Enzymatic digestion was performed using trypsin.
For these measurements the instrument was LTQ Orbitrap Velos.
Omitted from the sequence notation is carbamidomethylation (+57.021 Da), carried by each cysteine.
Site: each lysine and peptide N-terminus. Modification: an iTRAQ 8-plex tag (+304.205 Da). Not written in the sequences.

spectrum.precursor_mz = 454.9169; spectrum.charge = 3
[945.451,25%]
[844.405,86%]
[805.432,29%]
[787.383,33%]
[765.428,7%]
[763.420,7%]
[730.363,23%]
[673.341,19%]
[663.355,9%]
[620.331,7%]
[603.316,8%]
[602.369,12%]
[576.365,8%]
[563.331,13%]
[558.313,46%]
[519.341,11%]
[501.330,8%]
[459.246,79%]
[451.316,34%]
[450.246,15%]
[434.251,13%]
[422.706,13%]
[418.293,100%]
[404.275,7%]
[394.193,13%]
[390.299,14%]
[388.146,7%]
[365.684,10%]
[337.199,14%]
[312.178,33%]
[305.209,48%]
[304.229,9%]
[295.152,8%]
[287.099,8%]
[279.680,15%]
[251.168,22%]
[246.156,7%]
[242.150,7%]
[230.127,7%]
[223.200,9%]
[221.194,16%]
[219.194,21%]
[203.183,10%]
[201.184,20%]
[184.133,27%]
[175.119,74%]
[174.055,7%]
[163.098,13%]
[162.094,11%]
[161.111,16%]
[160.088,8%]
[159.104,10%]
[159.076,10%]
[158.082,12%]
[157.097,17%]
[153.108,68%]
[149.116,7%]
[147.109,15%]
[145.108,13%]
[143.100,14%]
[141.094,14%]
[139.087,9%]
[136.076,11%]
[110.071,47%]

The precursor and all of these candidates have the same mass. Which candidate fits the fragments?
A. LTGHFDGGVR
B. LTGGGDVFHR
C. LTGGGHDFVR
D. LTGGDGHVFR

B (LTGGGDVFHR). How many b and y ions does each candidate match? 9 for A, 17 for B, 12 for C and 13 for D.

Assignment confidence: almost certain, 99%
Assigned peaks: 110.071 -> imm. H, 159.076 -> internal-TG, 175.119 -> y1, 230.127 -> y3 2+, 287.099 -> internal-GGGD, 295.152 -> y2-NH3, 312.178 -> y2, 365.684 -> y6 2+, 390.299 -> a1, 394.193 -> y7 2+, 418.293 -> b1, 422.706 -> y8 2+, 459.246 -> y3, 501.330 -> b2-H2O, 519.341 -> b2, 558.313 -> y4, 576.365 -> b3, 673.341 -> y5, 730.363 -> y6, 787.383 -> y7, 805.432 -> b6, 844.405 -> y8, 945.451 -> y9